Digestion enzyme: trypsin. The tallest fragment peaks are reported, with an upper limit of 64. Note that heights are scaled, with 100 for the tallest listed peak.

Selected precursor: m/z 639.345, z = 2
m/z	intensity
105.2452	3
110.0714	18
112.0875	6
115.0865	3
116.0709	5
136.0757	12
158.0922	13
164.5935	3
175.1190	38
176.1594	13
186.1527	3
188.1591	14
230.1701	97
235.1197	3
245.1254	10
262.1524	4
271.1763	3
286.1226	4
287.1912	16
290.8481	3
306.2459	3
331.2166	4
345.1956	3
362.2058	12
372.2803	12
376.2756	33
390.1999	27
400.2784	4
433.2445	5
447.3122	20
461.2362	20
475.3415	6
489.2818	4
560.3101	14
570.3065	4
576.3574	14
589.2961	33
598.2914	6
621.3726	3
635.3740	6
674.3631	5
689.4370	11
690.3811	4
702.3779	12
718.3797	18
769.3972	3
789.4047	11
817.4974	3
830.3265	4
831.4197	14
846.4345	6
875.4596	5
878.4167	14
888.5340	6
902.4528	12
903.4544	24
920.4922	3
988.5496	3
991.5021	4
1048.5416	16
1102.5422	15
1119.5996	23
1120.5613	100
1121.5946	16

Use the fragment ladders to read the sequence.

With a charge of 2+, the precursor at m/z 639.345 amounts to 1276.675 Da as a neutral molecule.

y ions read from the C-terminal end; the starting point is water plus a proton (19.018):
y1 175.1190: +156.1012 = R
y2 262.1524: +87.0334 = S
y(n) 489.2818: +227.1294 = perhaps A + R, or L/I + N, or Q + V (order unknown)
y(n) 878.4167: +389.1349 = residues not identified by this step
y(n) 991.5021: +113.0854 = L/I
From the final y ion to the full peptide (MH+): 286.18 = G with the terminal +229.16

From the N-terminus, the b series, with one proton (1.007) as its origin:
b1 287.1912: +286.1839 = G with the terminal +229.16
b2 400.2784: +113.0872 = L/I
b3 560.3101: +160.0317 = C(+57.02)
b5 718.3797: +158.0696 = perhaps A + S, or G + T (order unknown)
b6 789.4047: +71.0250 = A
b7 846.4345: +57.0298 = G
b8 903.4544: +57.0199 = G
Step from the final b ion to the whole peptide (MH+ - H2O): 356.22 = residues not identified by this step

Between the cleavages of b 903.4544 and y 262.1524, by the precursor mass: 113.08 = L/I

What the steps support is [+229.1629]-GLC[+57.0215][158.0696]AGGLSR; they leave the rest open. L stands for leucine or isoleucine, which have the same mass.

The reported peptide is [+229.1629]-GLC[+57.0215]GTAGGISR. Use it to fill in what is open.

158.0696: GT, 158.069 by calculation
Total: 1276.676 Da calculated, 1276.675 Da from the precursor.

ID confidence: confident, 99%
Explained peaks:
- imm R-NH3, 112.0875
- y(1)-NH3, 158.0922
- y(1), 175.1190
- cleaved tag, 230.1701
- y(2)-NH3, 245.1254
- y(2), 262.1524
- b(1), 287.1912
- a(2), 372.2803
- b(2), 400.2784
- y(5), 489.2818
- b(3), 560.3101
- a(5), 690.3811
- b(5), 718.3797
- b(6), 789.4047
- b(7), 846.4345
- a(8), 875.4596
- y(9), 878.4167
- b(8), 903.4544
- y(10), 991.5021